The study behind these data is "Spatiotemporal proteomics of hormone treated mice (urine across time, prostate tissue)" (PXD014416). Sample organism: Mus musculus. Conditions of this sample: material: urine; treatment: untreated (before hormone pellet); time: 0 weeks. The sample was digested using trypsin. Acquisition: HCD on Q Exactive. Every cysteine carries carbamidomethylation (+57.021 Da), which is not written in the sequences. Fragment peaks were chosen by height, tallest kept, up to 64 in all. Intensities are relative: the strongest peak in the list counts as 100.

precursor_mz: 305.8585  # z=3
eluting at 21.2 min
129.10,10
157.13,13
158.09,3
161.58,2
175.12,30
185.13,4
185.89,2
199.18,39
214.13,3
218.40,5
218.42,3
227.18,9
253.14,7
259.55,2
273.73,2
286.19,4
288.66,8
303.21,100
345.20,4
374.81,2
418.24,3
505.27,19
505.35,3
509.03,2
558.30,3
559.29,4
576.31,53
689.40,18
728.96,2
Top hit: ILLASDKR (50%); IILASDKR (50%)
These differ only by I and L, which have the same mass.
Matched peaks (best match): 175.12 y1, 303.21 y2, 418.24 y3, 505.27 y4, 253.14 y4^2+, 576.31 y5, 288.66 y5^2+, 689.40 y6, 345.20 y6^2+, 227.18 b2, 158.09 y1-NH3, 286.19 y2-NH3, 558.30 y5-H2O, 199.18 a2, 157.13 int. LA-CO, 185.13 int. LA